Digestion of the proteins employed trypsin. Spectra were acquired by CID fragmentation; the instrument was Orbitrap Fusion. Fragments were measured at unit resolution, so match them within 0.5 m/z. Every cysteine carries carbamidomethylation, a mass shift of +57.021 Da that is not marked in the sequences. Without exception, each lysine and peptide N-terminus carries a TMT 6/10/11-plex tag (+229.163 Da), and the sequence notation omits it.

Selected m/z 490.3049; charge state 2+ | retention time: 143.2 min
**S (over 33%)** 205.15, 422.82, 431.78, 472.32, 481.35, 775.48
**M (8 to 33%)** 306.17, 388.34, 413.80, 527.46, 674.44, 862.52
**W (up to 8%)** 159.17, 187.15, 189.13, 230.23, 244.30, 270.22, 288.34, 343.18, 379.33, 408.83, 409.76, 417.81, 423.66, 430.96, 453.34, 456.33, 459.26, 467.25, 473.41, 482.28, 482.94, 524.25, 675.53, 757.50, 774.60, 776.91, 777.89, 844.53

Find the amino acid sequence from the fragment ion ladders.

With m/z 490.3049 and charge 2+, the precursor has a neutral mass of 978.595 Da.

The y ions, taken from the C-terminus, build up from water plus a proton (19.018):
y(n) 205.15: +186.13 = possibly W, or A + D, or E + G, or S + V (order not shown)
y(n) 306.17: +101.02 = T
y(n) 453.34: +147.17 = F
y(n) 524.25: +70.91 = A
Last y ion to MH+: 455.35 = possibly E + P, or L/I + L/I, after taking off the terminal +229.16 (order not shown)

For the b series, read from the N-terminus and start from a proton (1.007):
b1 343.18: +342.17 = L/I with the terminal +229.16
b2 456.33: +113.15 = L/I
b3 527.46: +71.13 = A
b4 674.44: +146.98 = F
b5 775.48: +101.04 = T
b6 862.52: +87.04 = S
From the last b ion to the whole peptide (MH+ - H2O): 99.07 = V

The peptide comes out as LIAFTSV, calculated mass 978.595 Da. The ladders do not distinguish L from I.

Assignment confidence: 99%
What each peak is:
205.15 y(2)
306.17 y(3)
453.34 y(4)
524.25 y(5)
343.18 b(1)
456.33 b(2)
527.46 b(3)
674.44 b(4)
775.48 b(5)
862.52 b(6)
757.50 b(5)-H2O
844.53 b(6)-H2O
481.35 prec-H2O++
675.53 b(4) isotope